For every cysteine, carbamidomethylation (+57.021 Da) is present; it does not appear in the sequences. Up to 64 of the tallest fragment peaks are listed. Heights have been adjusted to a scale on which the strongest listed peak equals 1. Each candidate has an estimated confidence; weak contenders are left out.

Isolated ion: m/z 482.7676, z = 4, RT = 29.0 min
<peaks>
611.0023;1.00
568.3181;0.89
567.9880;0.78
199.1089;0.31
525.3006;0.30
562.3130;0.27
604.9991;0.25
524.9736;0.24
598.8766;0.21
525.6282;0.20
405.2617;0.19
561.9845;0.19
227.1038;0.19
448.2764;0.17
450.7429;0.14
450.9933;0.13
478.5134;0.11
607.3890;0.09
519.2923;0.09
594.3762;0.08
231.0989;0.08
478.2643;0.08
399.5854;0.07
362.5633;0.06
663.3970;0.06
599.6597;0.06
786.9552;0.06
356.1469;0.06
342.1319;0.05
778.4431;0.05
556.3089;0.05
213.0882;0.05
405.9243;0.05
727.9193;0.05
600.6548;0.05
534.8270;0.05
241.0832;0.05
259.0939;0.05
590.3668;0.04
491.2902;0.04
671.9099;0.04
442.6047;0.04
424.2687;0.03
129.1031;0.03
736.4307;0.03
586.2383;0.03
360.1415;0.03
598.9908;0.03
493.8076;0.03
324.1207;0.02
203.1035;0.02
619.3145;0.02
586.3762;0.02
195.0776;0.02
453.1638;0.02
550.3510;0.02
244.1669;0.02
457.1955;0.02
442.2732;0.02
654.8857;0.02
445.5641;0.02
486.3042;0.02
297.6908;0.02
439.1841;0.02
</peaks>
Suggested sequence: PEETEEPIRPRPPRPK
Estimated confidence: high
Alternatives: none close
Modifications: none; Error: +7.1 ppm; Share of listed intensity explained: 70%; Bond coverage: 9 of 15; Protein: Anthrax toxin receptor 2 (ANTXR2, P58335); Organism: Homo sapiens
Peak labels:
y15(3+) 611.0023
y14(3+)+i 568.3181
y14(3+) 567.9880
a2 199.1089
y13(3+) 524.9736
y10-NH3(2+) 598.8766
y10(3+) 405.2617
b2 227.1038
y11(3+) 448.2764
precursor-NH3(4+) 478.5134
y10(2+) 607.3890
y5 594.3762
ET internal 231.0989
precursor-H2O(4+) 478.2643
y11-NH3(2+) 663.3970
y13(2+) 786.9552
b3 356.1469
EET-H2O internal 342.1319
y13-NH3(2+) 778.4431
ET-H2O internal 213.0882
y12-NH3(2+) 727.9193
EE-H2O internal 241.0832
EE internal 259.0939
y12(3+) 491.2902
y11(2+) 671.9099
y7(2+) 424.2687
y1-H2O 129.1031
y12(2+) 736.4307
b5 586.2383
EET internal 360.1415
y8-NH3(2+) 493.8076
ET-CO internal 203.1035
y9-NH3(2+) 550.3510
y2 244.1669
b4 457.1955
b11(3+) 445.5641
y5(2+) 297.6908
b4-H2O 439.1841

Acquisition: Origin (species): Homo sapiens. Spectra were acquired by HCD fragmentation.